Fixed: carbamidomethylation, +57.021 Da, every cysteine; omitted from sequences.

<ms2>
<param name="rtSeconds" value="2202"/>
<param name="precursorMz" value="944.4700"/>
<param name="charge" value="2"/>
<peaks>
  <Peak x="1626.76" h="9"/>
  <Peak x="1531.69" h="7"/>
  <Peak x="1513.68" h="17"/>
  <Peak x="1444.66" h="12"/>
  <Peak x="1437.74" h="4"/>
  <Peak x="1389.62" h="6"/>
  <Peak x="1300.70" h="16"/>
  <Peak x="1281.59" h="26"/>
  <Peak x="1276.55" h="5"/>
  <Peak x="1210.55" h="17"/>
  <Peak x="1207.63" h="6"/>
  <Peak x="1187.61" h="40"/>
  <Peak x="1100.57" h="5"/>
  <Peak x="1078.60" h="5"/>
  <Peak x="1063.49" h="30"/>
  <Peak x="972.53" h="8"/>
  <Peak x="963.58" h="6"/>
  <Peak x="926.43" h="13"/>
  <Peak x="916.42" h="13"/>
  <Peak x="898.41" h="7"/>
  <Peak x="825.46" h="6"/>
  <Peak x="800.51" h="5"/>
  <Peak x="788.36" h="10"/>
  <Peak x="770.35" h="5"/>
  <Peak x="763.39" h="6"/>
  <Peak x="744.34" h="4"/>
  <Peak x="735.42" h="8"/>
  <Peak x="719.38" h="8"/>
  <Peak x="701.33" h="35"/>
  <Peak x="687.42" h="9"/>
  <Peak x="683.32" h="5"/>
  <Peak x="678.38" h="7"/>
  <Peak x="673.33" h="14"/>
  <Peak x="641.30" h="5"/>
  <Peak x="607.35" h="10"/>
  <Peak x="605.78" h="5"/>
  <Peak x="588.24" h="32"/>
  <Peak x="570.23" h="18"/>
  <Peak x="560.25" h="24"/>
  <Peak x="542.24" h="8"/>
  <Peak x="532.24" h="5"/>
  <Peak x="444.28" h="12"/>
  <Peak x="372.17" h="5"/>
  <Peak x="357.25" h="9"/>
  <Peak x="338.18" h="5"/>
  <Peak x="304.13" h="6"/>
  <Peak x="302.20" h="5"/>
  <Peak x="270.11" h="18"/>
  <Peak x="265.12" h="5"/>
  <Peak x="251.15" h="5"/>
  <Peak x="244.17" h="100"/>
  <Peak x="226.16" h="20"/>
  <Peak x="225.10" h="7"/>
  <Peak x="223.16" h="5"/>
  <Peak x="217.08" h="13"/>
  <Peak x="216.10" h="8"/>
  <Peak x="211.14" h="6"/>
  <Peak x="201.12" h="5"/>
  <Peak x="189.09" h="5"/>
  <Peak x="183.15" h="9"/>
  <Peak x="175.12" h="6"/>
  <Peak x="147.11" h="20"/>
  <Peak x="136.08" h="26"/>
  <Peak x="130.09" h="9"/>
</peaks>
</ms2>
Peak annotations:
| m/z | ion |
|---|---|
| 147.11 | y1 |
| 244.17 | y2 |
| 357.25 | y3 |
| 444.28 | y4 |
| 607.35 | y5 |
| 678.38 | y6 |
| 825.46 | y7 |
| 972.53 | y8 |
| 1100.57 | y9 |
| 1187.61 | y10 |
| 1300.70 | y11 |
| 719.38 | y12²⁺ |
| 217.08 | b2 |
| 588.24 | b5 |
| 701.33 | b6 |
| 788.36 | b7 |
| 916.42 | b8 |
| 1063.49 | b9 |
| 532.24 | b9²⁺ |
| 1210.55 | b10 |
| 605.78 | b10²⁺ |
| 1281.59 | b11 |
| 641.30 | b11²⁺ |
| 1444.66 | b12 |
| 1531.69 | b13 |
| 130.09 | y1-NH3 |
| 226.16 | y2-H2O |
| 570.23 | b5-H2O |
| 683.32 | b6-H2O |
| 770.35 | b7-H2O |
| 898.41 | b8-H2O |
| 1513.68 | b13-H2O |
| 1626.76 | b14-H2O |
| 189.09 | a2 |
| 560.25 | a5 |
| 673.33 | a6 |
| 183.15 | internal-LP-CO |
| 201.12 | internal-IS |
| 211.14 | internal-LP |
| 216.10 | internal-SQ |
| 223.16 | internal-HI-CO |
| 225.10 | internal-SH |
| 251.15 | internal-HI |
| 338.18 | internal-SHI |
| 372.17 | internal-FSH |
| 136.08 | imm. Y |
First choice: SEFSHISQFFAYSLPK
How sure: confident
Modified residues: none; Molecular formula: C90H126N20O25; Monoisotopic mass: 1886.9203 Da; Cleavages seen: 13 of 15; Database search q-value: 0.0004

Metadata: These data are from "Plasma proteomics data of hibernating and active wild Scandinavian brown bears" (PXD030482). The sample material stems from Ursus arctos arctos. Sample details: material: blood plasma (EDTA); extract: 50K MWCO filter permeate. Digestion was done with trypsin. The peptide ions were fragmented by HCD; the mass spectrometer was Q Exactive HF.